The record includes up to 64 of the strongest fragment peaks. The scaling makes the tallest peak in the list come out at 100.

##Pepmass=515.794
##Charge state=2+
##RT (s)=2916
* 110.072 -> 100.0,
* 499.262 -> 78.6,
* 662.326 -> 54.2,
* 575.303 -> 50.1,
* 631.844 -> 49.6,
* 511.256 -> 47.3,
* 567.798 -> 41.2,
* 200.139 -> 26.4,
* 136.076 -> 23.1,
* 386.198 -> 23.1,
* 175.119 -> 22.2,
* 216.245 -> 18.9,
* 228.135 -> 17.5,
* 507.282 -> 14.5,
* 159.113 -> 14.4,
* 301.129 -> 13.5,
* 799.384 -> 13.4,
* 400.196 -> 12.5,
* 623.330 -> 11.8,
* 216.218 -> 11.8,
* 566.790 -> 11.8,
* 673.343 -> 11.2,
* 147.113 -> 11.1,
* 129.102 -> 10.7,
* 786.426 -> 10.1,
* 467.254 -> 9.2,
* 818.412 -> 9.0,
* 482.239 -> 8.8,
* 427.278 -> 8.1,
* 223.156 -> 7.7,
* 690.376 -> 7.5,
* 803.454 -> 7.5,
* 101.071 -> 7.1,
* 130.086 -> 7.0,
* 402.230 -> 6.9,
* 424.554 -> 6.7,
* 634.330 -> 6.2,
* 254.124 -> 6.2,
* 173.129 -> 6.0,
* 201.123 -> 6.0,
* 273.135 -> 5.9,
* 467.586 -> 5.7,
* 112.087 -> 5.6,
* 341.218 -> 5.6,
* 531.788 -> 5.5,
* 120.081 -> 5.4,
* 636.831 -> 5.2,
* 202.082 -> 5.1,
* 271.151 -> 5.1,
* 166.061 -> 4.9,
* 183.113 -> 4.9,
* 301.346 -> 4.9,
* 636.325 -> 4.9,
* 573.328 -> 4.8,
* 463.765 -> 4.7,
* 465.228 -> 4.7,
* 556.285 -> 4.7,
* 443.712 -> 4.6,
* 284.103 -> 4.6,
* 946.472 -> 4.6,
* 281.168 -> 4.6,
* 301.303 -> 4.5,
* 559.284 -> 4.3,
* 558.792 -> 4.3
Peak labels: {"175.119": "y1", "281.168": "y4^2+", "690.376": "y5", "803.454": "y6", "402.230": "y6^2+", "228.135": "b2", "341.218": "b3", "673.343": "y5-NH3", "786.426": "y6-NH3", "200.139": "a2", "507.282": "precursor-NH3^2+", "112.087": "R-NH3 immonium"}
Potential peptides:
1. NLIEVMRR | 90%
Elemental formula: C43H79N15O12S
Intensity explained: 15%
Bonds covered: 4 of 7
Measured neutral mass: 1029.573 Da
Order not fixed by the main ion series: N1-L2, V5-R7

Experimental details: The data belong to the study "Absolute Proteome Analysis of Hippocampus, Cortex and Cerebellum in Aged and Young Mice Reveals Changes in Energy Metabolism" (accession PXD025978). The sample under study is from Mus musculus. Recorded for this sample: strain: C57BL/10J; extract: SDS lysate, MED FASP LysC and trypsin digest. Digestion of the proteins employed trypsin. The instrument was Q Exactive HF, and the fragmentation method was HCD.